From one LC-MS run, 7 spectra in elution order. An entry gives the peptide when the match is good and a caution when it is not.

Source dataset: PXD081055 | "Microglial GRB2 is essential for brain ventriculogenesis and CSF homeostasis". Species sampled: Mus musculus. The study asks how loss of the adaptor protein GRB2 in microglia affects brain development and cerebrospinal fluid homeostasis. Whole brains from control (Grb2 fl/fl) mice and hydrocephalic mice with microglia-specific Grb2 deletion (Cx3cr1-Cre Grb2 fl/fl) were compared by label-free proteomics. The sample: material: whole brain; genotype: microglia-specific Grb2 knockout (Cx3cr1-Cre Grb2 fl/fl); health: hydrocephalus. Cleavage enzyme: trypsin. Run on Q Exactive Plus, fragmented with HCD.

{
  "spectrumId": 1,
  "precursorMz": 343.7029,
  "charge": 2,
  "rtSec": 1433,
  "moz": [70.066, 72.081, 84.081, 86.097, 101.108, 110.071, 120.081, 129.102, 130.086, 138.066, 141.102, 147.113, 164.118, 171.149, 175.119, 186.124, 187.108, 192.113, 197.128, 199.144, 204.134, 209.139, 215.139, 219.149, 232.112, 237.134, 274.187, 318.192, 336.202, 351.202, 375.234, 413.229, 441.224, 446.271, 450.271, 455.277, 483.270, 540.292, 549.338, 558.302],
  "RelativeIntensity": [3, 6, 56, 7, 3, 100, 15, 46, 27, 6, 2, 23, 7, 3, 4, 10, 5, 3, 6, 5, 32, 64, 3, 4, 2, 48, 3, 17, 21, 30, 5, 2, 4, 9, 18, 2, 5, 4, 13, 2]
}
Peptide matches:
  TAGRPGK: 35%
  another sequence or form: 65%
Peaks accounted for: 147.113 -> y1 +K, 204.134 -> y2 +G, 483.270 -> b5, 540.292 -> b6 +G, 129.102 -> y1-H2O, 130.086 -> y1-NH3, 186.124 -> y2-H2O, 187.108 -> y2-NH3, 70.066 -> imm P, 84.081 -> imm K-NH3, 101.108 -> imm K

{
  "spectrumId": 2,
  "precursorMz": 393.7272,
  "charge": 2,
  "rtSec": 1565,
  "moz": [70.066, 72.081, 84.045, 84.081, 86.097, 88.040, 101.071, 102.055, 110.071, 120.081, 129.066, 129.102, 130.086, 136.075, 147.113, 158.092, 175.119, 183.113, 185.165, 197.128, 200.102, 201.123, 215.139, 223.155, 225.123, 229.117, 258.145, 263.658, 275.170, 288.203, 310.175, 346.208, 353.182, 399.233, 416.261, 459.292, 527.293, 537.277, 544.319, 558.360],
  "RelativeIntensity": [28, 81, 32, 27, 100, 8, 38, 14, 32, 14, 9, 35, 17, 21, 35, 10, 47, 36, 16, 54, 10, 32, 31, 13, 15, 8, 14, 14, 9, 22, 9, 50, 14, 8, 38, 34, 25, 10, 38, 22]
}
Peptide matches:
  VASPSGLR: 50%
  another sequence or form: 50%
Peaks accounted for: 175.119 -> y1 +R, 288.203 -> y2 +L, 258.145 -> b3 +VAS, 158.092 -> y1-NH3, 70.066 -> imm P, 72.081 -> imm V, 86.097 -> imm L/I

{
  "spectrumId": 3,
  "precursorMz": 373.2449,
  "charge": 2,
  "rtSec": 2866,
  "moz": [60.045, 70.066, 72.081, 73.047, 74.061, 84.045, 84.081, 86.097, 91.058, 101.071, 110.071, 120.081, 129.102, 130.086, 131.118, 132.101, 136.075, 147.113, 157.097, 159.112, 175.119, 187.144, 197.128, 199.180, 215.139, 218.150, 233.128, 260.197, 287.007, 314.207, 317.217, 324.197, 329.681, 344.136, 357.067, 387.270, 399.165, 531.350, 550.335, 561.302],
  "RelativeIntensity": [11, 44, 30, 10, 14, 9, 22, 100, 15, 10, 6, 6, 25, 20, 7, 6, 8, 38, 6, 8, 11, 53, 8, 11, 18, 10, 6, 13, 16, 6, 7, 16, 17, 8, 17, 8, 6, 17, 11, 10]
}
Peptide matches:
  TLTLVAK: 90%
Chemical formula: C34H64N8O10
Theoretical neutral mass: 744.4745 Da
Mass error: +0.9 ppm
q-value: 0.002
Order taken from the database: T1-L2, T3-L4
Peaks accounted for: 147.113 -> y1 +K, 218.150 -> y2 +A, 317.217 -> y3 +V, 531.350 -> y5 +TL, 215.139 -> b2 +TL, 129.102 -> y1-H2O, 130.086 -> y1-NH3, 314.207 -> y6-NH3^2, 197.128 -> b2-H2O, 74.061 -> a1, 187.144 -> a2, 72.081 -> imm V, 84.081 -> imm K-NH3, 86.097 -> imm L/I

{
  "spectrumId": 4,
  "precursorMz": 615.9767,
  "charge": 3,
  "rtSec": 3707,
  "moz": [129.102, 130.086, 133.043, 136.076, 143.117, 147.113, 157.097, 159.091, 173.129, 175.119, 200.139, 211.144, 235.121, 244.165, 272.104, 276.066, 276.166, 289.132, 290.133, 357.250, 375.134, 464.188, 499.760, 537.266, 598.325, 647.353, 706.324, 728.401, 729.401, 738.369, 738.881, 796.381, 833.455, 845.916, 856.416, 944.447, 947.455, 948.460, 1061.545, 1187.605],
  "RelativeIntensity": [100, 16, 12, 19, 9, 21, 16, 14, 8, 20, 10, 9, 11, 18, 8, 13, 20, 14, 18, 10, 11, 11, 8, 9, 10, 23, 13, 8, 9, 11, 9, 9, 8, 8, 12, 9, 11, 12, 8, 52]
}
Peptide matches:
  GVVDC(cam)KPGEASVFQQPK: 90%
Chemical formula: C80H128N22O26S
Theoretical neutral mass: 1844.9091 Da
Mass error: -0.4 ppm
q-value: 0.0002
Order taken from the database: G1-V2, V3-D4, C5-K6, P7-A10, S11-V12, F13-Q15
Peaks accounted for: 147.113 -> y1 +K, 244.165 -> y2 +P, 647.353 -> y5 +FQQ, 833.455 -> y7 +SV, 1187.605 -> y11, 738.369 -> y13^2 +C(cam)K, 157.097 -> b2 +GV, 130.086 -> y1-NH3, 537.266 -> y10-NH3^2, 129.102 -> a2, 276.066 -> int(DC(cam)), 289.132 -> int(C(cam)K), 375.134 -> int(VDC(cam)), 133.043 -> imm C(cam)

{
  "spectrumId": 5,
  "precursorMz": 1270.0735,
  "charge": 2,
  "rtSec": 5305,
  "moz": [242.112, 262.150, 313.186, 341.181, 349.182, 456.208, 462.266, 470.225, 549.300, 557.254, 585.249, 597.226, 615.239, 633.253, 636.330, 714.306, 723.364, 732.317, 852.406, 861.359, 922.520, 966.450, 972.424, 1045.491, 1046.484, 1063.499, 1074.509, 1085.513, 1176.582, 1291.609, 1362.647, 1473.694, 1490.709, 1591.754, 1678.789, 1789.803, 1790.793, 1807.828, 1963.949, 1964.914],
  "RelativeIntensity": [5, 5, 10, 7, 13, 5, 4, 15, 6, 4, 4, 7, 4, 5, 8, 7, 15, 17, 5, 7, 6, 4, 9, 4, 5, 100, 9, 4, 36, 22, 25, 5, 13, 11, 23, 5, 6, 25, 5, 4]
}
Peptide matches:
  EFDPSGVESTQADLPNESSSLSSR: 99%
Chemical formula: C104H163N29O45
Theoretical neutral mass: 2538.1358 Da
Mass error: -1.3 ppm
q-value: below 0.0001
Order taken from the database: E1-D3, P4-G6, S23-R24
Peaks accounted for: 262.150 -> y2 +SR, 349.182 -> y3 +S, 462.266 -> y4 +L, 549.300 -> y5 +S, 636.330 -> y6 +S, 723.364 -> y7 +S, 852.406 -> y8 +E, 966.450 -> y9 +N, 1063.499 -> y10 +P, 1176.582 -> y11 +L, 1291.609 -> y12 +D, 1362.647 -> y13 +A, 1490.709 -> y14 +Q, 1591.754 -> y15 +T, 1678.789 -> y16 +S, 1807.828 -> y17 +E, 1074.509 -> y21^2, 633.253 -> b6, 732.317 -> b7 +V, 861.359 -> b8 +E, 1045.491 -> y10-H2O, 1046.484 -> y10-NH3, 1473.694 -> y14-NH3, 1789.803 -> y17-H2O, 1790.793 -> y17-NH3, 615.239 -> b6-H2O, 714.306 -> b7-H2O, 242.112 -> int(PSG), 341.181 -> int(PSGV), 470.225 -> int(PSGVE), 557.254 -> int(PSGVES)

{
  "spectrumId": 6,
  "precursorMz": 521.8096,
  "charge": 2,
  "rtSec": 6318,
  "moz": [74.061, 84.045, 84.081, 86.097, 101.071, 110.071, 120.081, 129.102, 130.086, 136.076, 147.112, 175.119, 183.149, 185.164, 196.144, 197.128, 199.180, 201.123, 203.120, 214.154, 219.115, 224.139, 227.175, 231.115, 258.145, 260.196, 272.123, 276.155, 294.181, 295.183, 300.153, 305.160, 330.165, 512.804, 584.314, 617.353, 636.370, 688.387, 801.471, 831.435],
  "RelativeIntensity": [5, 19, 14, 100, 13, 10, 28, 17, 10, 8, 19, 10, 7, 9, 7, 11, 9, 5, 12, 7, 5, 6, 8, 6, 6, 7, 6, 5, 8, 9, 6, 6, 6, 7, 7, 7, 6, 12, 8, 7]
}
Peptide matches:
  QLLADLIEK: 99%
Chemical formula: C47H83N11O15
Theoretical neutral mass: 1041.6070 Da
Mass error: -2.3 ppm
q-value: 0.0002
Order taken from the database: Q1-L2, D5-I7
Peaks accounted for: 147.112 -> y1 +K, 276.155 -> y2 +E, 617.353 -> y5 +DLI, 688.387 -> y6 +A, 801.471 -> y7 +L, 129.102 -> y1-H2O, 130.086 -> y1-NH3, 258.145 -> y2-H2O, 224.139 -> b2-H2O, 636.370 -> b6-H2O, 101.071 -> a1, 214.154 -> a2, 512.804 -> precursor-H2O^2, 199.180 -> int(LL-CO), 227.175 -> int(LL), 300.153 -> int(LAD), 84.045 -> imm E-H2O, 84.081 -> imm K-NH3, 86.097 -> imm L/I

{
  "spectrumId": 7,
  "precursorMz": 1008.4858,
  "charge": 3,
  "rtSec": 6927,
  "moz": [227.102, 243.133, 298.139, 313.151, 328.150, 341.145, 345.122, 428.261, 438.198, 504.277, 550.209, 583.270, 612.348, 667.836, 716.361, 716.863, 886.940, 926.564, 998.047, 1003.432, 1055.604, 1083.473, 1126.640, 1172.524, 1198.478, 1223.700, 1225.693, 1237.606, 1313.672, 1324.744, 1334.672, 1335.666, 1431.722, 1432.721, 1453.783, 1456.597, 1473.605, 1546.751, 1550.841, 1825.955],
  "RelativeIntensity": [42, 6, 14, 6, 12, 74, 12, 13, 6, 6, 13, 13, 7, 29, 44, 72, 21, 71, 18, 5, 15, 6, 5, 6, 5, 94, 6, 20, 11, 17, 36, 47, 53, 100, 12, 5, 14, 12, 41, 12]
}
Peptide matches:
  C(cam)PSSC(cam)PLC(cam)HVTSSPETPAEPVLLEVTR: 90%
Chemical formula: C127H207N35O44S3
Theoretical neutral mass: 3022.4198 Da
Mass error: +5.2 ppm
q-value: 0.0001
Order taken from the database: C1-S3, S4-H9, T11-S13, P20-L23, E24-R27
Peaks accounted for: 504.277 -> y4, 926.564 -> y8, 1055.604 -> y9 +E, 1126.640 -> y10 +A, 1223.700 -> y11 +P, 612.348 -> y11^2, 1324.744 -> y12 +T, 1453.783 -> y13 +E, 1550.841 -> y14 +P, 1825.955 -> y17 +TSS, 345.122 -> b3 +C(cam)PS, 550.209 -> b9^2, 1198.478 -> b10 +V, 1473.605 -> b13 +TSS, 298.139 -> int(PAE), 328.150 -> int(PET)
Probable second peptide in the scan: LEPENPPPYEEAMSVALK (2+), giving 243.133 -> b2, 583.270 -> b5, 1237.606 -> y11, 1334.672 -> y12, 1431.722 -> y13